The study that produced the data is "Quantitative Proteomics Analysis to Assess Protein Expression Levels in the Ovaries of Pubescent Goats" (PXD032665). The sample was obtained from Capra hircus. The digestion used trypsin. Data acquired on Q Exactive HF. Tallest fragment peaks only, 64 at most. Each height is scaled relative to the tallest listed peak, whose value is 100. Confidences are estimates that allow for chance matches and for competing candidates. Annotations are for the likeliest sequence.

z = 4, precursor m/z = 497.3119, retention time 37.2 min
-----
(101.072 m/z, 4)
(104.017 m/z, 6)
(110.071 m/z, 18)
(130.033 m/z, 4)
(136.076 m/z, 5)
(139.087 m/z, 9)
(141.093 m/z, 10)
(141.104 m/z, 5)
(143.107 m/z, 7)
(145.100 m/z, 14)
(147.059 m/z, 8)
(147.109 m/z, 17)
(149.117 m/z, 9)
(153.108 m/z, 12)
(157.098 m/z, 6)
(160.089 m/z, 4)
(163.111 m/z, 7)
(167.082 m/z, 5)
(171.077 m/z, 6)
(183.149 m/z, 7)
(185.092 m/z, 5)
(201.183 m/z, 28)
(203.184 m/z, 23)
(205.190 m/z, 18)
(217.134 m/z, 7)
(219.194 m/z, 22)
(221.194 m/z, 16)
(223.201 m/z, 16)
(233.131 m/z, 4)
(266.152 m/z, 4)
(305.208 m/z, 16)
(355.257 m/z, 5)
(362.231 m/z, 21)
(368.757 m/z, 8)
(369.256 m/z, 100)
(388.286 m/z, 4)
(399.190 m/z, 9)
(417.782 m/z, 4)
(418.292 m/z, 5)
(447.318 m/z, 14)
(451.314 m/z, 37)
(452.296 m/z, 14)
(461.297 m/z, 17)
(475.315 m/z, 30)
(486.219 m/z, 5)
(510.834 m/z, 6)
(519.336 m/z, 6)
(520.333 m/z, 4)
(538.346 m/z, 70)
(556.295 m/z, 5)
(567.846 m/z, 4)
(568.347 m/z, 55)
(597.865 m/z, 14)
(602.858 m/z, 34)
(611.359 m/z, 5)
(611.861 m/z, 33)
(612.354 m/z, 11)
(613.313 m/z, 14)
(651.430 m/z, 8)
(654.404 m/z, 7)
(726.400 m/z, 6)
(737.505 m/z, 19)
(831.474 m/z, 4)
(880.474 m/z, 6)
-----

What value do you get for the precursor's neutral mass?
1985.218 Da; that is (m/z − 1.00728) times 4.

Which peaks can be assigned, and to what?
y1 +K[iTRAQ8plex] 451.31
y2 +S 538.35
y3 +I 651.43
b1 +[iTRAQ8plex]-K[iTRAQ8plex] 737.51
b1^2+ 369.26
b2^2+ +P 417.78
b3^2+ +S 461.30
b4^2+ +V 510.83
b5^2+ +D 568.35
b6^2+ +S 611.86
y2-18 520.33
b3-18^2+ 452.30
b6-18^2+ 602.86
int PS-28 157.10
int PS-18 167.08
int PS 185.09
int PSVDS 486.22
tag ion 305.21

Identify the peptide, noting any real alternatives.
[iTRAQ8plex]-K[iTRAQ8plex]PSVDSLISK[iTRAQ8plex]
Assignment confidence: firm
Competing matches: none found

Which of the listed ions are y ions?
y1, y2 and y3.